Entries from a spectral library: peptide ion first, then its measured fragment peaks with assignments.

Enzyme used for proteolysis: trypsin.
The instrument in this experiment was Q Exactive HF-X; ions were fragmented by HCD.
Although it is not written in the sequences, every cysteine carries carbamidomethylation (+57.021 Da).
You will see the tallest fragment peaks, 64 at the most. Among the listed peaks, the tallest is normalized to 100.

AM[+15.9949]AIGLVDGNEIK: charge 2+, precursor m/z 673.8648
101.073	31	?
120.083	44	?
129.104	58	y1-H2O
138.057	33	?
147.115	16	y1
155.084	9	b2-CH4SO
157.136	10	?
173.095	9	?
184.075	13	?
185.131	12	?
186.090	15	?
191.121	52	?
201.090	15	?
202.057	16	?
202.086	11	?
216.137	12	?
219.084	41	b2
219.116	20	?
226.122	19	b3-CH4SO
229.121	10	?
232.144	13	?
243.137	28	?
275.212	9	?
290.121	50	b3
301.155	9	?
330.172	11	?
358.166	15	?
362.245	20	?
372.182	55	?
375.211	11	?
428.736	10	?
443.259	13	?
444.254	9	y8^2
463.247	25	?
471.252	35	?
475.331	15	?
488.776	15	?
499.280	9	?
544.204	22	?
555.274	12	?
560.314	16	y5
604.375	10	?
615.242	20	?
643.350	23	?
705.425	27	?
728.332	16	?
742.421	28	?
774.410	15	y7
776.464	38	?
839.426	9	?
841.414	9	?
887.499	13	y8
905.506	42	?
911.457	9	?
925.486	17	?
943.494	19	?
944.515	53	y9
976.545	100	?
999.488	21	?
1057.603	13	y10
1075.614	12	?
1110.526	10	?
1128.642	21	y11
1162.649	9	?
Match probability: 0.99

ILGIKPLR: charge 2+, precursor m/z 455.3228
101.073	11	?
104.055	5	?
110.073	5	?
120.083	30	?
129.104	25	?
130.088	5	?
136.064	6	?
136.078	26	?
139.023	21	?
143.120	10	?
145.099	23	?
147.115	12	?
157.136	6	?
159.115	41	?
173.095	15	?
173.131	12	?
175.122	18	y1
187.112	11	?
187.147	100	?
191.121	11	?
197.131	4	?
199.183	62	a2
201.126	7	?
203.124	7	?
211.057	12	?
213.089	6	?
215.142	27	?
219.115	5	?
227.179	23	b2
257.183	4	y4^2
260.201	11	?
262.143	4	?
284.200	18	b3
300.940	7	?
342.237	39	y6^2
357.182	10	?
367.083	91	?
369.290	5	?
385.094	23	?
385.262	27	y3
393.098	6	?
394.012	4	?
398.780	65	y7^2
410.126	12	?
448.224	5	?
458.314	8	?
479.279	6	?
503.289	13	?
513.358	26	y4
519.262	5	?
559.366	14	?
616.375	55	?
626.445	5	y5
632.385	5	?
666.331	5	?
678.346	5	?
682.398	7	?
683.467	95	y6
690.415	7	?
694.302	10	?
722.429	26	?
729.462	5	?
737.372	14	?
796.553	13	y7
Match probability: 0.99

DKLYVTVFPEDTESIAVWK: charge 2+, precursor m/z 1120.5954
124.668	20	?
129.104	9	y1-H2O
147.115	8	y1
159.094	9	W immonium
175.121	15	?
187.146	11	?
215.142	8	?
226.122	10	b2-H2O
244.133	16	b2
277.159	8	?
312.160	17	internal-ESI-H2O
330.171	17	internal-ESI
333.197	28	y2
339.207	19	b3-H2O
357.218	20	b3
389.257	9	?
432.265	9	y3
443.256	8	?
457.255	8	?
492.288	8	a4
503.309	15	y4
520.284	21	b4
532.322	10	?
591.360	12	a5
619.354	32	b5
629.325	14	?
675.852	10	?
684.858	21	?
702.393	9	b6-H2O
703.417	9	y6
720.406	15	b6
727.456	27	?
742.369	8	?
801.462	16	b7-H2O
807.893	9	?
819.473	28	b7
843.410	46	?
875.392	8	?
890.521	55	?
900.927	12	?
933.520	7	y8
942.451	8	?
948.533	8	b8-H2O
957.471	13	?
966.546	21	b8
984.459	16	?
1005.547	8	?
1012.454	38	?
1014.017	9	?
1064.537	20	?
1113.047	37	?
1113.533	19	?
1231.648	100	?
1272.690	7	?
1274.644	59	y11
1353.580	24	?
1368.711	23	?
1421.713	51	y12
1483.734	15	?
1516.639	11	?
1520.775	12	y13
1614.780	7	?
1621.830	25	y14
1720.903	9	y15
Match probability: 0.99

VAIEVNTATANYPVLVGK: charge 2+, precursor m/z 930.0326
103.279	21	?
103.391	11	?
129.104	24	y1-H2O
136.078	12	Y immonium
143.121	14	a2
147.115	21	y1
171.115	37	b2
185.131	14	internal-AI
186.127	14	y2-H2O
201.127	13	internal-EV-CO
204.137	100	y2
215.142	11	internal-IE-CO
216.101	12	internal-NT
229.121	25	internal-EV
239.179	17	?
243.138	41	internal-IE
284.201	40	b3
300.918	12	?
303.207	45	y3
310.217	12	internal-PVL
314.175	28	internal-AIE
328.193	15	?
342.208	21	internal-IEV
343.166	36	internal-EVN
359.271	25	?
385.252	14	a4
399.230	23	?
413.246	94	b4
414.255	12	?
416.292	37	y4
442.237	13	?
456.247	14	?
472.211	11	?
474.300	14	?
484.323	14	a5
512.316	21	b5
571.278	33	?
585.295	16	?
588.347	18	?
612.417	100	y6
639.348	10	?
656.374	15	?
667.341	18	?
670.352	13	?
684.367	33	?
701.430	36	?
766.417	12	?
775.483	22	y7
783.432	16	?
889.527	25	y8
892.536	25	?
893.556	12	?
912.524	18	?
960.571	34	y9
961.560	12	?
1061.616	59	y10
1132.658	45	y11
1233.714	36	?
1247.644	14	b12
1329.736	10	y13-H2O
1330.726	17	y13-NH3
1347.747	60	y13
1446.810	24	y14
1575.868	11	y15
Match probability: 0.99

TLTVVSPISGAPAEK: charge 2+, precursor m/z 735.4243
120.083	18	?
129.104	8	y1-H2O
140.073	6	?
143.120	22	?
147.115	8	y1
168.068	6	?
173.131	22	internal-TV-CO
175.121	7	?
185.095	8	internal-SP
187.111	6	internal-VS
187.147	51	a2
201.126	30	internal-TV
203.106	66	?
215.142	48	b2
231.101	100	?
243.137	10	?
263.106	13	?
272.164	11	?
298.180	53	b3-H2O
300.160	13	?
300.197	8	internal-TVV
316.192	32	b3
358.165	7	?
362.177	6	?
369.259	9	?
378.213	12	?
387.273	7	?
397.250	51	b4-H2O
415.261	18	b4
426.244	6	y4-H2O
431.202	7	?
435.247	12	y9^2
444.252	63	y4
445.267	6	?
449.242	11	?
478.765	6	y10^2
484.285	9	?
491.219	7	?
493.199	22	?
496.322	10	b5-H2O
502.235	8	?
536.275	24	?
572.311	13	y6
574.254	7	?
592.273	6	?
637.324	41	?
659.345	19	y7
692.370	8	?
704.345	6	?
750.409	39	?
855.442	11	?
861.440	10	?
869.485	72	y9
879.454	65	?
956.518	83	y10
968.525	7	?
978.524	28	?
1039.562	8	?
1055.588	51	y11
1093.551	38	?
1154.656	13	y12
1170.613	8	?
1240.622	48	?
1255.710	15	y13
Match probability: 0.99